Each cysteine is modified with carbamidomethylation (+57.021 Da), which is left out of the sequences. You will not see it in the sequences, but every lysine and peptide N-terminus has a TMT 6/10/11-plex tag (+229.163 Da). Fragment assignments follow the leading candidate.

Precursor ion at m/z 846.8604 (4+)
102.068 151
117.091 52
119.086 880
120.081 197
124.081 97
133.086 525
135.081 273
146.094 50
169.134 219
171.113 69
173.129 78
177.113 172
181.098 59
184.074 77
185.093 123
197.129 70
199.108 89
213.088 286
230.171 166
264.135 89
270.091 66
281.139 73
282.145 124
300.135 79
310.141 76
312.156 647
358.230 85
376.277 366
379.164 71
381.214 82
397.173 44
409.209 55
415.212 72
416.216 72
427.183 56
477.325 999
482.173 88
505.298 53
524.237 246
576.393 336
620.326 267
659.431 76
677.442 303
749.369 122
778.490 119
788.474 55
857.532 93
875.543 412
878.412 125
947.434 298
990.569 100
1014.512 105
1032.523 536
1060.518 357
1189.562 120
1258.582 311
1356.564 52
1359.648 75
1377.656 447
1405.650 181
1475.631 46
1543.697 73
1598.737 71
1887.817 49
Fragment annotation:
| m/z | ion |
|---|---|
| 120.08 | imm F |
| 230.17 | tag ion |
| 310.14 | internal-PDP |
| 312.16 | internal-DPV |
| 358.23 | b1 |
| 376.28 | y1 |
| 409.21 | internal-PDPV |
| 427.18 | internal-DPVD |
| 477.33 | y2 |
| 505.30 | b2 |
| 524.24 | internal-PDPVD |
| 576.39 | y3 |
| 620.33 | b3 |
| 659.43 | y4-H2O |
| 677.44 | y4 |
| 749.37 | b4 |
| 778.49 | y5 |
| 857.53 | y6-H2O |
| 875.54 | y6 |
| 878.41 | b5 |
| 947.43 | b6-H3PO4 |
| 990.57 | y7 |
| 1060.52 | b7-H3PO4 |
| 1189.56 | b8-H3PO4 |
| 1356.56 | b9-H3PO4 |
Candidate: QFDEES(ph)LES(ph)FS(ph)SMPDPVDPTTVTK
Estimated confidence: 0.45
Lower-ranked matches: QFDEES(ph)LES(ph)FSS(ph)MPDPVDPTTVTK, 0.40; QFDEES(ph)LESFS(ph)S(ph)MPDPVDPTTVTK, 0.15
Source protein: Pericentriolar material 1 protein (PCM1, Q15154) | Location: 1252-1275 | Protein's organism: Homo sapiens | Measured neutral mass: 3383.412 Da

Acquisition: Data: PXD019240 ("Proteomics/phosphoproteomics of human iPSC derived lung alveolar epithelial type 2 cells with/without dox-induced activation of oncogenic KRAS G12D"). The sample was sourced from Homo sapiens. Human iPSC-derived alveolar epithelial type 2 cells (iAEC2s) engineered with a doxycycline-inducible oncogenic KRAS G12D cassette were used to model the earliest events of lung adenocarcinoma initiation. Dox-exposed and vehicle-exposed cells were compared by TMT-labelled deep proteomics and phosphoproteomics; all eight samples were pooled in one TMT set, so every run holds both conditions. Recorded for this sample: strain: iPSC line with NKX2-1 GFP and SFTPC tdTomato reporters; material: iPSC-derived alveolar epithelial type 2 cells; genotype: doxycycline-inducible KRAS G12D in AAVS1; extract: phosphopeptide enrichment; tmt mix: doxycycline vs vehicle. The peptides come from proteins digested with trypsin. These spectra were measured on Q Exactive HF-X. Processing: isotope clusters collapsed and converted to charge 1; other peaks left as measured.